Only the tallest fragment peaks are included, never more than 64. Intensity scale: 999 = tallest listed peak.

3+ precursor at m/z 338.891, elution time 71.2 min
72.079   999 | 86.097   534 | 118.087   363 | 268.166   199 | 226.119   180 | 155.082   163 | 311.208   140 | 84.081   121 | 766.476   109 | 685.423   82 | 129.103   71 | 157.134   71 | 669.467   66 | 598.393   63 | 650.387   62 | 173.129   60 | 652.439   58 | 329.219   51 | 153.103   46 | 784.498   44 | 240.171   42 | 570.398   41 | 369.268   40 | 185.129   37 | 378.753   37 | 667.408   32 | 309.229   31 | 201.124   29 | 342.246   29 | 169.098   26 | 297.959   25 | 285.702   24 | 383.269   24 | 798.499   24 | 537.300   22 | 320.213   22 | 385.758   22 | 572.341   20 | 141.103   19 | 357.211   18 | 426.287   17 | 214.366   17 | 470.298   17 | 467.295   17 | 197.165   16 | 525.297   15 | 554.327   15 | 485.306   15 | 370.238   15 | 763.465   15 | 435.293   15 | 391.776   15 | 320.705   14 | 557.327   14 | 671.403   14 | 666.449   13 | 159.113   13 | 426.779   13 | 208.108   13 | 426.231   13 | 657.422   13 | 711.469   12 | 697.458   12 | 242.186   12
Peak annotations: 72.079 -> imm. V; 84.081 -> imm. K-NH3; 86.097 -> imm. L/I; 118.087 -> y1; 173.129 -> int LS-CO; 201.124 -> int LS; 242.186 -> b2; 285.702 -> b5^2; 311.208 -> b3-H2O; 329.219 -> b3; 357.211 -> int KLD; 570.398 -> b5; 667.408 -> b6-H2O; 685.423 -> b6; 766.476 -> b7-H2O; 784.498 -> b7
Proposed peptide: KLSKLDVLV (low); or KLKDIVSLV (very low); or KLKTVDVIV (very low)
Precursor neutral mass: 1013.651 Da

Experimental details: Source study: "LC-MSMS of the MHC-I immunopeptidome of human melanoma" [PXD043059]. Taxon: Homo sapiens. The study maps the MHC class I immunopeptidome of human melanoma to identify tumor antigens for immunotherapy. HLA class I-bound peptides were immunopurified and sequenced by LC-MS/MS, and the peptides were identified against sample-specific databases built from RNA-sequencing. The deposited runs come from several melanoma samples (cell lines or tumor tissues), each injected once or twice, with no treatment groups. Experimental condition: extract: MHC class I immunoprecipitated peptides. Undigested sample; no protease applied. The spectra were recorded on orbitrap.